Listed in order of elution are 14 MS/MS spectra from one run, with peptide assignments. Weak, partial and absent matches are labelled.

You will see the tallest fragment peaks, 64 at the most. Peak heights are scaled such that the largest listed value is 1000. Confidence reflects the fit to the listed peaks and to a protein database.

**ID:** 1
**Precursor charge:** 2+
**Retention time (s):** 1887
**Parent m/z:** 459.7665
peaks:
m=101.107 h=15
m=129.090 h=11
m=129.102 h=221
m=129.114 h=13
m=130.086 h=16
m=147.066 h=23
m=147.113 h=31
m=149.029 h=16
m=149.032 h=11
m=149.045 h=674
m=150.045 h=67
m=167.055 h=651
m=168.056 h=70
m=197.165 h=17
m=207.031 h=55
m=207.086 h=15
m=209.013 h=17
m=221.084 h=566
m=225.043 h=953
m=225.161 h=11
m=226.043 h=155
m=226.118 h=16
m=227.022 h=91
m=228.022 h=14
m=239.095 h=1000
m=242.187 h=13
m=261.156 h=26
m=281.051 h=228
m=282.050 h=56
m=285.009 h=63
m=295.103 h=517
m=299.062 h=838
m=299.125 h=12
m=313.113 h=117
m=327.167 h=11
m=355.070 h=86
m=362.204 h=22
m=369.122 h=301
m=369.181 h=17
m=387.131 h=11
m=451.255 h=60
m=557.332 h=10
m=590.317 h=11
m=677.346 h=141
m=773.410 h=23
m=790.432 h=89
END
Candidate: KLSEVTNK
Reliability: 0.90
Backbone bonds with an ion: 6 of 7
Interpreted peaks: 101.107 = a1 | 129.102 = y1-H2O | 130.086 = y1-NH3 | 147.113 = y1 | 225.161 = b2-NH3 | 242.187 = b2 | 261.156 = y2 | 362.204 = y3 | 451.255 = parent-NH3²⁺ | 557.332 = b5 | 590.317 = y5 | 677.346 = y6 | 773.410 = y7-NH3 | 790.432 = y7

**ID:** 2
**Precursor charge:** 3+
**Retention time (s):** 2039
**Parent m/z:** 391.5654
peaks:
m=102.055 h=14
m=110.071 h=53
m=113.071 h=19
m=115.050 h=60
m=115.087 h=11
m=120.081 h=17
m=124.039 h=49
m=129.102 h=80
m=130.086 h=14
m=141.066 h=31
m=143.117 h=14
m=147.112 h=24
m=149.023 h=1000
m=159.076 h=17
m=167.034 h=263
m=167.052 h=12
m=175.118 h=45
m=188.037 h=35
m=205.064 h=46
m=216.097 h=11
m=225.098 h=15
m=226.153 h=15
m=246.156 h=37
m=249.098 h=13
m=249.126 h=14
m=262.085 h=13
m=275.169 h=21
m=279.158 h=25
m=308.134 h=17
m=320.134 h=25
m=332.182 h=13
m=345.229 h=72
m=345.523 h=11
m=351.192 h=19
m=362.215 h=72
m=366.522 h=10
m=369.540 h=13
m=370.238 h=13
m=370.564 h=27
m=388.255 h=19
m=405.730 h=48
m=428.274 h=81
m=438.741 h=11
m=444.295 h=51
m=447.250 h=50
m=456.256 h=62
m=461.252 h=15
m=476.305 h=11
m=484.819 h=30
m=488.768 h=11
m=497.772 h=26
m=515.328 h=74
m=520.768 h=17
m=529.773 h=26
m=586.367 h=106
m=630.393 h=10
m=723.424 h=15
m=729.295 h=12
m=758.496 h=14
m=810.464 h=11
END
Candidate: GM(+15.99)LPKNKLGAK
Reliability: 0.90
Backbone bonds with an ion: 6 of 10
Organism: Bacteroides intestinalis
Interpreted peaks: 129.102 = y1-H2O | 130.086 = y1-NH3 | 141.066 = b2-CH4SO | 147.112 = y1 | 205.064 = b2 | 275.169 = y3 | 388.255 = y4 | 428.274 = y8²⁺ | 476.305 = y9-NH3²⁺ | 484.819 = y9²⁺ | 630.393 = y6
Likely also present: GGM(+15.99)TSHAAVVAR [z=3] - 115.050 = b2 | 175.118 = y1 | 246.156 = y2 | 262.085 = b3 | 444.295 = y4 | 515.328 = y5 | 586.367 = y6 | 723.424 = y7 | 729.295 = b8

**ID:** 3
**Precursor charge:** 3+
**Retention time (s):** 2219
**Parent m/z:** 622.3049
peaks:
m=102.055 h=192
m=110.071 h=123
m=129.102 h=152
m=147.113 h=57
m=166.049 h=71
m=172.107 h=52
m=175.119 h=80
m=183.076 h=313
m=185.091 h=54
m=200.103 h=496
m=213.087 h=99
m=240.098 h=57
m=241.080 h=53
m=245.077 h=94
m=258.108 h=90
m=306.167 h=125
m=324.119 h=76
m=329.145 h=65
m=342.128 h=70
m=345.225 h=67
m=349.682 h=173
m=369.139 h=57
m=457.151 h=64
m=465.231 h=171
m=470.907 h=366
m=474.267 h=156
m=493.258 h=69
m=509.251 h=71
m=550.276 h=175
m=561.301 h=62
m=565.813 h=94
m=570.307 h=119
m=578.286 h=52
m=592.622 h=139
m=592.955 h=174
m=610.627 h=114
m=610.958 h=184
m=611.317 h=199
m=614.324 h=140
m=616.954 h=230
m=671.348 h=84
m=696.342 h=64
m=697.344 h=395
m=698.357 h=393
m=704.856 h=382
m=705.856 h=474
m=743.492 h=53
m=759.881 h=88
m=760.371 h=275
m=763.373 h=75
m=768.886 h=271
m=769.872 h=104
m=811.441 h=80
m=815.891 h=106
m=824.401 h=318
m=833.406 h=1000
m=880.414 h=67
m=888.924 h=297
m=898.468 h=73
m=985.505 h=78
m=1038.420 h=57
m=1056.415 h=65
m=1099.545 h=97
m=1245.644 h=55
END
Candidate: AQEQYDEEEAKRLQK
Reliability: 0.99
Backbone bonds with an ion: 7 of 14
Interpreted peaks: 102.055 = imm. E | 129.102 = y1-H2O | 147.113 = y1 | 172.107 = a2 | 183.076 = b2-NH3 | 200.103 = b2 | 329.145 = b3 | 565.813 = y9²⁺ | 614.324 = y10-H2O²⁺ | 696.342 = y11-NH3²⁺ | 704.856 = y11²⁺ | 743.492 = y6 | 759.881 = y12-H2O²⁺ | 760.371 = y12-NH3²⁺ | 768.886 = y12²⁺ | 824.401 = y13-H2O²⁺ | 833.406 = y13²⁺ | 888.924 = y14-NH3²⁺ | 1245.644 = y10

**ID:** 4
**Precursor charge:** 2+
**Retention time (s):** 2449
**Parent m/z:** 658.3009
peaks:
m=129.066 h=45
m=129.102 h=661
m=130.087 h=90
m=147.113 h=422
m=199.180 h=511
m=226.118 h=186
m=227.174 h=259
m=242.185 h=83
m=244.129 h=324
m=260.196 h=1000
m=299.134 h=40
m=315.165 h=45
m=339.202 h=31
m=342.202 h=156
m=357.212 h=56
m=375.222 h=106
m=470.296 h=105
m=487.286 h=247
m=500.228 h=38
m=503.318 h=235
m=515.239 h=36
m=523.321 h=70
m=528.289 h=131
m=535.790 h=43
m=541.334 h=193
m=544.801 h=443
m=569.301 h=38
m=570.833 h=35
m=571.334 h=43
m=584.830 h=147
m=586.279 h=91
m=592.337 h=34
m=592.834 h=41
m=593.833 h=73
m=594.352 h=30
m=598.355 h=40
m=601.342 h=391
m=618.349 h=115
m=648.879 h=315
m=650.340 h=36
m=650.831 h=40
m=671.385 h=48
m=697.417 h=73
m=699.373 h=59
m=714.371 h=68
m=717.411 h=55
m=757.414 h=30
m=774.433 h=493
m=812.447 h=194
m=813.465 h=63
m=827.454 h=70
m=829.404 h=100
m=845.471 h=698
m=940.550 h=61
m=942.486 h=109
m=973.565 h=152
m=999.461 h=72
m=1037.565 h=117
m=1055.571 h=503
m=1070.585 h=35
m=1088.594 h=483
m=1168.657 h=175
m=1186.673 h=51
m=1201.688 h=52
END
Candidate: GASTWEDHGDLK
Reliability: 0.99
Backbone bonds with an ion: 6 of 11
Organism: Bacteroides intestinalis
Interpreted peaks: 129.066 = b2 | 129.102 = y1-H2O | 130.087 = y1-NH3 | 147.113 = y1 | 242.185 = y2-H2O | 260.196 = y2 | 299.134 = b4-H2O | 357.212 = y3-H2O | 375.222 = y3 | 500.228 = y8²⁺ | 569.301 = y5 | 999.461 = y8
Likely also present: ILDKAGVDKDLK [z=2] - 227.174 = b2 | 342.202 = b3 | 470.296 = b4 | 503.318 = y4 | 541.334 = b5 | 598.355 = b6 | 717.411 = y6 | 774.433 = y7 | 812.447 = b8 | 845.471 = y8 | 940.550 = b9 | 973.565 = y9 | 1055.571 = b10 | 1088.594 = y10 | 1168.657 = b11

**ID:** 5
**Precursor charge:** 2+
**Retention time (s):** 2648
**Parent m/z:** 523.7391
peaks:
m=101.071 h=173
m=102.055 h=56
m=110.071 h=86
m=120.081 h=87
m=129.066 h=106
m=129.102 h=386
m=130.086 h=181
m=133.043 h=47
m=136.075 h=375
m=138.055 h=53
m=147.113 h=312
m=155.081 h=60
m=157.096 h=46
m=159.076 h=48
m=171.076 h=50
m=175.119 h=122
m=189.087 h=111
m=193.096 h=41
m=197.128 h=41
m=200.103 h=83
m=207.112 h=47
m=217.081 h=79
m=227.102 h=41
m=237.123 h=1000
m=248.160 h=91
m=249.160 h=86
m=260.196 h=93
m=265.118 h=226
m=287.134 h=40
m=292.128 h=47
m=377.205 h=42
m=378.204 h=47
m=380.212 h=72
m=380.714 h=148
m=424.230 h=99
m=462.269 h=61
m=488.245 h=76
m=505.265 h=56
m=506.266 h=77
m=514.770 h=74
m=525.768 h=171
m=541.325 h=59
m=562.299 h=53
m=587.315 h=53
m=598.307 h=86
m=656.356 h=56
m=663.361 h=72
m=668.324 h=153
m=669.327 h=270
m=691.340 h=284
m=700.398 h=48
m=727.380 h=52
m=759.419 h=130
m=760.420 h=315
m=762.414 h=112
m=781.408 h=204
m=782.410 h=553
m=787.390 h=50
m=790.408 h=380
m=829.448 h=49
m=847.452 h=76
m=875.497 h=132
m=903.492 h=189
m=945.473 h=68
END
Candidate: GVM(+15.99)FSSGAM(+15.99)K
Reliability: 0.50
Interpreted peaks: 120.081 = imm. F | 129.102 = a2 | 130.086 = y1-NH3 | 147.113 = y1 | 157.096 = b2
Likely also present: TYLYQETK [z=2] - 248.160 = y2 | 265.118 = b2 | 377.205 = y3 | 378.204 = b3 | 505.265 = y4 | 668.324 = y5 | 669.327 = b5 | 781.408 = y6

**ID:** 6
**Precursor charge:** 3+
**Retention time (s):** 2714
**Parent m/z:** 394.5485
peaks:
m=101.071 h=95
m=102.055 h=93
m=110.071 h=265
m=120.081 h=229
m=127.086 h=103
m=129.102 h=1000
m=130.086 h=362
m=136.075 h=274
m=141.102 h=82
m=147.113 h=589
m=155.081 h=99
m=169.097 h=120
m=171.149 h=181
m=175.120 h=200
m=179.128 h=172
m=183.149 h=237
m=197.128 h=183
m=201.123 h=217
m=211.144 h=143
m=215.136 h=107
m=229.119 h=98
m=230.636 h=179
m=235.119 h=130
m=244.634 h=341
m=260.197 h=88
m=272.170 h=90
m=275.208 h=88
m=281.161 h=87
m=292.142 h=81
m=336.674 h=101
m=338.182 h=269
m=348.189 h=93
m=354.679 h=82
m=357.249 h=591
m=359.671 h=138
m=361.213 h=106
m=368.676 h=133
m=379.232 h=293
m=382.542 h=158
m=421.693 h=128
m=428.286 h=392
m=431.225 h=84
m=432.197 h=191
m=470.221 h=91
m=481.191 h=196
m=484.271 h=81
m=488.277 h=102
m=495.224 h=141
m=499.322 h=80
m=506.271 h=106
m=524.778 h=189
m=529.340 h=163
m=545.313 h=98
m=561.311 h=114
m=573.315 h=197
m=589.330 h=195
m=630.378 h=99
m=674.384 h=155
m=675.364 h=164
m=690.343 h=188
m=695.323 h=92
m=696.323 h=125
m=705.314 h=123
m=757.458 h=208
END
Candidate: GPHLM(+15.99)TTAPIK
Reliability: 0.99
Backbone bonds with an ion: 8 of 10
Interpreted peaks: 110.071 = imm. H | 127.086 = a2 | 129.102 = y1-H2O | 130.086 = y1-NH3 | 147.113 = y1 | 155.081 = b2 | 179.128 = y3²⁺ | 260.197 = y2 | 292.142 = b3 | 357.249 = y3 | 368.676 = b7-H2O²⁺ | 428.286 = y4 | 529.340 = y5 | 630.378 = y6

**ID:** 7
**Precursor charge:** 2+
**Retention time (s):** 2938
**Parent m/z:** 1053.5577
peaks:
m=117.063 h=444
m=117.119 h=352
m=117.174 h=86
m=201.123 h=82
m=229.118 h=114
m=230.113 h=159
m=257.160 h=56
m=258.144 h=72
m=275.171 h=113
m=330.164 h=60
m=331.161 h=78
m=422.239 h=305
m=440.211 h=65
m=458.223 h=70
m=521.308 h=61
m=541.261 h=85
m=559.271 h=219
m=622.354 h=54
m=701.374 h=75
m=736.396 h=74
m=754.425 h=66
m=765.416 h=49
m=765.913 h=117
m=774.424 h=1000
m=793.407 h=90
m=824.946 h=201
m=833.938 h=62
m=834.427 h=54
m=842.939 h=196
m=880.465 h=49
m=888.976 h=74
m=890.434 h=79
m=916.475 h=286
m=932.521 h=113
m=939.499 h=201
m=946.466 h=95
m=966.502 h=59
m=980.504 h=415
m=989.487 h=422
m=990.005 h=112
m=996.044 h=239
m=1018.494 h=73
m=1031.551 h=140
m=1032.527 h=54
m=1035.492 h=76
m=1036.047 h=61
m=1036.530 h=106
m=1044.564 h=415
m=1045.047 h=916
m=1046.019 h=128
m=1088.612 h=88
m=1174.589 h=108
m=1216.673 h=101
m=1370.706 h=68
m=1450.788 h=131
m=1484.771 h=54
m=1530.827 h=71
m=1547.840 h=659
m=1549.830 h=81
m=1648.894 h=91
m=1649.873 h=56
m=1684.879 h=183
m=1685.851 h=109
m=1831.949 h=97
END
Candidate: DITQTPPHQRPVNTVFQK
Reliability: 0.99
Backbone bonds with an ion: 15 of 17
Organism: Bacteroides intestinalis
Interpreted peaks: 201.123 = a2 | 229.118 = b2 | 230.113 = internal TQ | 257.160 = y2-H2O | 258.144 = y2-NH3 | 275.171 = y2 | 330.164 = b3 | 331.161 = internal TQT | 422.239 = y3 | 440.211 = b4-H2O | 458.223 = b4 | 521.308 = y4 | 541.261 = b5-H2O | 559.271 = b5 | 622.354 = y5 | 736.396 = y6 | 765.416 = y13-H2O²⁺ | 765.913 = y13-NH3²⁺ | 774.424 = y13²⁺ | 793.407 = b14²⁺ | 824.946 = y14²⁺ | 833.938 = b15-H2O²⁺ | 834.427 = b15-NH3²⁺ | 842.939 = b15²⁺ | 880.465 = y15-NH3²⁺ | 888.976 = y15²⁺ | 890.434 = b8 | 916.475 = b16²⁺ | 932.521 = y8 | 939.499 = y16²⁺ | 980.504 = b17²⁺ | 996.044 = y17²⁺ | 1018.494 = b9 | 1045.047 = parent-NH3²⁺ | 1088.612 = y9 | 1174.589 = b10 | 1216.673 = y10 | 1370.706 = b12 | 1450.788 = y12 | 1484.771 = b13 | 1530.827 = y13-NH3 | 1547.840 = y13 | 1648.894 = y14 | 1684.879 = b15 | 1831.949 = b16

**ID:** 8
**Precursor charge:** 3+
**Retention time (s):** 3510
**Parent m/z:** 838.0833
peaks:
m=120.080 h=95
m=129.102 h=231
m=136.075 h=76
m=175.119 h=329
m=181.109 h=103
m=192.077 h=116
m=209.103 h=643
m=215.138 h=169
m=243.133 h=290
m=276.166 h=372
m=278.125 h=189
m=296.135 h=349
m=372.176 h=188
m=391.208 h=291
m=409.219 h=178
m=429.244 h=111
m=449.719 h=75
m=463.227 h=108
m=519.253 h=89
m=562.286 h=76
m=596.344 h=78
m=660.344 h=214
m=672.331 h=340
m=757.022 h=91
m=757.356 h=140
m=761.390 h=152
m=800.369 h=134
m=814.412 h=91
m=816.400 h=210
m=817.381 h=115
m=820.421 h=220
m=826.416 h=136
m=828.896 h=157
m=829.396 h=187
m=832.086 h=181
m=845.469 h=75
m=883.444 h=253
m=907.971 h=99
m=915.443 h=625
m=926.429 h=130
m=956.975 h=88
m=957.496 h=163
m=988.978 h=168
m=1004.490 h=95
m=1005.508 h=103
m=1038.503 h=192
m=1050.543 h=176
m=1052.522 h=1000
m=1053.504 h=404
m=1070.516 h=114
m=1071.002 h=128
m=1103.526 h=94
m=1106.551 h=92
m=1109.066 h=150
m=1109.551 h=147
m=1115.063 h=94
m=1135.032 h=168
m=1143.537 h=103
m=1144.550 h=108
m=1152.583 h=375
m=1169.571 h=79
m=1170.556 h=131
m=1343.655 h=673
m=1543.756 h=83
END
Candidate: AHSLPSTFGASLPEENINKQDTR
Reliability: 0.90
Backbone bonds with an ion: 11 of 22
Organism: Bacteroides intestinalis
Interpreted peaks: 120.080 = imm. F | 175.119 = y1 | 181.109 = a2 | 209.103 = b2 | 276.166 = y2 | 278.125 = b3-H2O | 296.135 = b3 | 391.208 = b4-H2O | 409.219 = b4 | 449.719 = b9²⁺ | 519.253 = y4 | 672.331 = y11²⁺ | 761.390 = y6 | 814.412 = y22³⁺ | 832.086 = parent-H2O³⁺ | 988.978 = b19-NH3²⁺ | 1038.503 = b11-H2O | 1052.522 = y19²⁺ | 1109.066 = y20²⁺ | 1152.583 = y21²⁺ | 1169.571 = b22²⁺ | 1343.655 = y11 | 1543.756 = y13

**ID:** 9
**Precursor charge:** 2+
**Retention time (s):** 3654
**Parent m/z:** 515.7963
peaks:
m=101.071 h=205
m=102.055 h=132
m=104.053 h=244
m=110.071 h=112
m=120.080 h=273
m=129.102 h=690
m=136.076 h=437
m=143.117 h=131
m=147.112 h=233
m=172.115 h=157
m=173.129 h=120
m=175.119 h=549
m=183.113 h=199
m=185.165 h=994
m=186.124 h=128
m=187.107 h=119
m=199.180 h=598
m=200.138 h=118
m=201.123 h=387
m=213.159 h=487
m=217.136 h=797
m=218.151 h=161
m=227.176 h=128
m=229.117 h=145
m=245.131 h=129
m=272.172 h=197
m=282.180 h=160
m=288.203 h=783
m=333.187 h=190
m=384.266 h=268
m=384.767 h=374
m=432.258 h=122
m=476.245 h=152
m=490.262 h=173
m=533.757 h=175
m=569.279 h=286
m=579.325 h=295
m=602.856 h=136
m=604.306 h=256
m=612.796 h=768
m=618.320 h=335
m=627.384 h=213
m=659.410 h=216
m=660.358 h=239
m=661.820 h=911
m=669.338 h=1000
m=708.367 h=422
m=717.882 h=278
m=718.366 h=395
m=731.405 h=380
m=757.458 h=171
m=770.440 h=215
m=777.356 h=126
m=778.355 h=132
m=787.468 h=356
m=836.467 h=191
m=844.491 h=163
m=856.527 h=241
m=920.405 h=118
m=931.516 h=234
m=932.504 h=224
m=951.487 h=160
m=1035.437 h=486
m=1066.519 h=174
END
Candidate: VSIIQSIDR
Reliability: 0.90
Backbone bonds with an ion: 6 of 8
Organism: Bacteroides intestinalis
Interpreted peaks: 101.071 = imm. Q | 175.119 = y1 | 187.107 = b2 | 282.180 = b3-H2O | 490.262 = y4 | 618.320 = y5 | 731.405 = y6 | 844.491 = y7 | 931.516 = y8

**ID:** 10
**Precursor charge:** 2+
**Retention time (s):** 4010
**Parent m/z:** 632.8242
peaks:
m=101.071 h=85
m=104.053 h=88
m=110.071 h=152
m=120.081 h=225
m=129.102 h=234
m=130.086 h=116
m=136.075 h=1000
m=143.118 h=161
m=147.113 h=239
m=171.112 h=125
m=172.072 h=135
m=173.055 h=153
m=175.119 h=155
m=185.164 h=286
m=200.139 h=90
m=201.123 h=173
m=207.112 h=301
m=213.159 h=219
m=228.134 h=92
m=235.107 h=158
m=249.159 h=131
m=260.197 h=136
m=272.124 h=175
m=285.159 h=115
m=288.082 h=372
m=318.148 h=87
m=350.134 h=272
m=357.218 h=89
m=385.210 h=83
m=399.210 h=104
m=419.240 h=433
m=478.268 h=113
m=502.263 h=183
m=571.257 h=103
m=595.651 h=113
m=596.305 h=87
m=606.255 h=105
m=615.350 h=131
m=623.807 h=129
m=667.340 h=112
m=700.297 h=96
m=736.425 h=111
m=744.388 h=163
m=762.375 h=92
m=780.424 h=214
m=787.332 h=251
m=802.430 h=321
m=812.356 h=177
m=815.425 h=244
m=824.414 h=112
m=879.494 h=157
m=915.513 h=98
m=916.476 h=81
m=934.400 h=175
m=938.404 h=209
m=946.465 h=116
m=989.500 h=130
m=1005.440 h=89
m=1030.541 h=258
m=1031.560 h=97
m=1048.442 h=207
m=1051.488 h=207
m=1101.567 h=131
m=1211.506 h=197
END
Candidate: YADLGIENIEK
Reliability: 0.99
Backbone bonds with an ion: 6 of 10
Interpreted peaks: 129.102 = y1-H2O | 130.086 = y1-NH3 | 136.075 = imm. Y | 147.113 = y1 | 207.112 = a2 | 235.107 = b2 | 350.134 = b3 | 802.430 = y7 | 915.513 = y8 | 989.500 = b9 | 1030.541 = y9 | 1101.567 = y10
Likely also present: DGDIGNIYNFSEGDHSR [z=3] - 173.055 = b2 | 175.119 = y1 | 288.082 = b3 | 399.210 = y3 | 571.257 = y5 | 700.297 = y6 | 787.332 = y7 | 934.400 = y8 | 1048.442 = y9 | 1211.506 = y10

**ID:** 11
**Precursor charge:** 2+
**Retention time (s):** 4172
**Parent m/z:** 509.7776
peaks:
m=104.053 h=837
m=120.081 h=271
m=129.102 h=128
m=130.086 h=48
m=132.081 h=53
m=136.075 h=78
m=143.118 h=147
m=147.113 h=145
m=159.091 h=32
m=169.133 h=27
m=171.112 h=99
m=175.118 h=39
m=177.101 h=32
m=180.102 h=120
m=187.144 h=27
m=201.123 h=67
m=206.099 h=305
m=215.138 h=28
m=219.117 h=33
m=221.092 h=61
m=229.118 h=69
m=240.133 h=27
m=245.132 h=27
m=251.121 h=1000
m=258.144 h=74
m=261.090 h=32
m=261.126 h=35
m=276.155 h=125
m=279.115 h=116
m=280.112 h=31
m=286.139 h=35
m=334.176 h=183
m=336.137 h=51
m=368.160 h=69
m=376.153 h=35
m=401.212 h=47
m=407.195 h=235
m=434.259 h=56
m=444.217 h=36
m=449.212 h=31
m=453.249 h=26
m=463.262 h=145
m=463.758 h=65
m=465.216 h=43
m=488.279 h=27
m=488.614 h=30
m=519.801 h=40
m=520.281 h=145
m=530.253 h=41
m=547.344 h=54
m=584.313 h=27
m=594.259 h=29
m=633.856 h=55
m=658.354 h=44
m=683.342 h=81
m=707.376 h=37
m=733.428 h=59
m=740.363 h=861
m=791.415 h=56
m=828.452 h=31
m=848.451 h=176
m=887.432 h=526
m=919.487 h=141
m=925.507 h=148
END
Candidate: VADWISSIK
Reliability: 0.90
Backbone bonds with an ion: 6 of 8
Interpreted peaks: 129.102 = y1-H2O | 130.086 = y1-NH3 | 143.118 = a2 | 147.113 = y1 | 159.091 = imm. W | 171.112 = b2 | 258.144 = a3 | 286.139 = b3 | 434.259 = y4 | 547.344 = y5 | 733.428 = y6 | 848.451 = y7 | 919.487 = y8
Likely also present: MFGYLMEK [z=2] - 276.155 = y2 | 279.115 = b2 | 336.137 = b3 | 407.195 = y3 | 520.281 = y4 | 683.342 = y5 | 740.363 = y6 | 887.432 = y7

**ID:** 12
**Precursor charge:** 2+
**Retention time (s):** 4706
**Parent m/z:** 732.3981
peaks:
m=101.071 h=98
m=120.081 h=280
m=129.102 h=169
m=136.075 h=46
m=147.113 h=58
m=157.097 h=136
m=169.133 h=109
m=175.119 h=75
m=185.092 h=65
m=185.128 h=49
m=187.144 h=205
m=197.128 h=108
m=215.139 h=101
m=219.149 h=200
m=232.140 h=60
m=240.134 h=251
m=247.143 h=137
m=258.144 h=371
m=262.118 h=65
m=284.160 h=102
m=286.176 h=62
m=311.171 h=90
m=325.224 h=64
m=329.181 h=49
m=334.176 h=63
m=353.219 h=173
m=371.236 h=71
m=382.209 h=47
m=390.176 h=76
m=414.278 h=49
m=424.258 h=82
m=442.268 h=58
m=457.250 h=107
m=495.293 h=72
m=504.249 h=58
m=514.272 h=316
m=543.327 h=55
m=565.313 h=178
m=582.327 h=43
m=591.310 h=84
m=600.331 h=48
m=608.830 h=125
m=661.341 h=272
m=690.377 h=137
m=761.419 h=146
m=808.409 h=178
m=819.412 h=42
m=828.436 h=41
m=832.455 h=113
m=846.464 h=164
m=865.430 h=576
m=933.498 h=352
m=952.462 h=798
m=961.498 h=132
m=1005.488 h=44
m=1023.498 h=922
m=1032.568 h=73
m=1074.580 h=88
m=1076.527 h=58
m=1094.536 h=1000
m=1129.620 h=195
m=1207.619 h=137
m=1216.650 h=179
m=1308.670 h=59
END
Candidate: FNKIEAPFEIQK
Reliability: 0.90
Other candidates: FVSPVSGVVTSVER via the M+1 peak [0.05]
The evidence is split between these peptides.
Backbone bonds with an ion: 6 of 11
Organism: Bacteroides intestinalis
Interpreted peaks for the leading candidate: 101.071 = imm. Q | 120.081 = imm. F | 129.102 = y1-H2O | 147.113 = y1 | 258.144 = y2-NH3 | 262.118 = b2 | 761.419 = y6 | 832.455 = y7 | 961.498 = y8 | 1074.580 = y9
Likely also present: GVTIAASGFFGPQGR [z=2] - 157.097 = b2 | 175.119 = y1 | 232.140 = y2 | 442.268 = b5 | 457.250 = y4 | 514.272 = y5 | 600.331 = b7 | 661.341 = y6 | 808.409 = y7 | 865.430 = y8 | 952.462 = y9 | 1023.498 = y10 | 1094.536 = y11 | 1207.619 = y12 | 1308.670 = y13

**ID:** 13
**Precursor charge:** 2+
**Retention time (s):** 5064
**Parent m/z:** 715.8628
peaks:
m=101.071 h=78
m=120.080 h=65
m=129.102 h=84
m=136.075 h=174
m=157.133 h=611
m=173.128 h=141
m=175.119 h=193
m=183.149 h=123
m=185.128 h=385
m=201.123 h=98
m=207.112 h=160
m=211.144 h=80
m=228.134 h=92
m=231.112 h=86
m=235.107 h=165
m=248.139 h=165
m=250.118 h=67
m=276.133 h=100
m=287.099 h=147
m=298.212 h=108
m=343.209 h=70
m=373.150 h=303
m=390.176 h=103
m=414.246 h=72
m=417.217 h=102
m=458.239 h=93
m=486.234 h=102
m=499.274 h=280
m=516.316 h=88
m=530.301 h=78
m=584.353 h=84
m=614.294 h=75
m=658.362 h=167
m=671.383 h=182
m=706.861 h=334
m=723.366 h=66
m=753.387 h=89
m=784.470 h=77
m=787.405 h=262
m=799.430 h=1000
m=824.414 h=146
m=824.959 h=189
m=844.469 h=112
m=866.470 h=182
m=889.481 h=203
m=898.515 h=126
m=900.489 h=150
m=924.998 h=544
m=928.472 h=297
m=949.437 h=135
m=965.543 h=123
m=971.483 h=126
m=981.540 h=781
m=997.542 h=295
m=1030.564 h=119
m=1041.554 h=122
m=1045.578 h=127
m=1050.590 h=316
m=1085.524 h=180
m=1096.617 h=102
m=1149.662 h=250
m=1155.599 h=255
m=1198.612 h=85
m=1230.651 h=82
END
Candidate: QFNLEPADIIDR
Reliability: 0.90
Backbone bonds with an ion: 6 of 11
Interpreted peaks: 101.071 = a1 | 120.080 = imm. F | 175.119 = y1 | 248.139 = a2 | 276.133 = b2 | 373.150 = b3-NH3 | 390.176 = b3 | 486.234 = b4-NH3 | 516.316 = y4 | 614.294 = b5-H2O | 706.861 = parent-H2O²⁺ | 799.430 = y7 | 928.472 = y8 | 1041.554 = y9 | 1155.599 = y10
Likely also present: AILAEIRPADVPLEQLNQR [z=3] - 185.128 = b2 | 298.212 = b3 | 417.217 = y3 | 530.301 = y4 | 658.362 = y5 | 787.405 = y6 | 900.489 = y7 | 997.542 = y8 | 1050.590 = b10 | 1149.662 = b11

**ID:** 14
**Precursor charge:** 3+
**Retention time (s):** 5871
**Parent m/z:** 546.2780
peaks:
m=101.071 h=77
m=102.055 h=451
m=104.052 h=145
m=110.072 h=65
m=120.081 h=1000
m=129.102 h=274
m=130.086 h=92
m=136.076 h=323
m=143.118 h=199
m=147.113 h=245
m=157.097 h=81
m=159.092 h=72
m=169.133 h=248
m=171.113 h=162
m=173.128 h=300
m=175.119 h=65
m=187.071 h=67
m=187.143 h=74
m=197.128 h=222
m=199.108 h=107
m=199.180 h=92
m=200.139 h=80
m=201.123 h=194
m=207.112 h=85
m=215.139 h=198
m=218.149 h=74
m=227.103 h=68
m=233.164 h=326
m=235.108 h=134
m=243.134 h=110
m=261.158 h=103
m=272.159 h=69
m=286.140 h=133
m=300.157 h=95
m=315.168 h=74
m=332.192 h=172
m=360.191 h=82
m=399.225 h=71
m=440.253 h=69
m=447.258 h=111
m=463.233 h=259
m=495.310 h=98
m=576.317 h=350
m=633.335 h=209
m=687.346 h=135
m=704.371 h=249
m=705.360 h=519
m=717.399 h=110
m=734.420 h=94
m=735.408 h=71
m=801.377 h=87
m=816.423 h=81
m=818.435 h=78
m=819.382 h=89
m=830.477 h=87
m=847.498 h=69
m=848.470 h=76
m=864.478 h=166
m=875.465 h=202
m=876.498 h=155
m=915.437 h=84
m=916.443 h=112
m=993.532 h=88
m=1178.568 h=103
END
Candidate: VGELSFEGLELMNAK
Reliability: 0.99
Backbone bonds with an ion: 11 of 14
Organism: Bacteroides intestinalis
Interpreted peaks: 102.055 = imm. E | 104.052 = imm. M | 120.081 = imm. F | 129.102 = a2 | 130.086 = y1-NH3 | 143.118 = internal GL-CO | 147.113 = y1 | 157.097 = b2 | 171.113 = internal GL | 187.071 = internal GE | 200.139 = y2-H2O | 201.123 = y2-NH3 | 207.112 = internal SF-CO | 215.139 = internal EL-CO | 218.149 = y2 | 235.108 = internal SF | 243.134 = internal EL | 286.140 = b3 | 300.157 = internal GEL | 315.168 = y3-NH3 | 332.192 = y3 | 399.225 = b4 | 463.233 = y4 | 576.317 = y5 | 687.346 = y6-H2O | 705.360 = y6 | 801.377 = b8-H2O | 819.382 = b8 | 875.465 = y8
Likely also present: TVAVSGFGNVAWGAATK [z=3] - 272.159 = b3 | 447.258 = y5 | 633.335 = y6 | 704.371 = y7

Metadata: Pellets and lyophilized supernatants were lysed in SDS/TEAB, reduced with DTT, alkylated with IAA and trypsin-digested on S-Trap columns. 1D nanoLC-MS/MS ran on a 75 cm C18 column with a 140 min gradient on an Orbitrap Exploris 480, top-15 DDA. Digest: trypsin. Which instrument and fragmentation? Orbitrap Exploris 480 and HCD.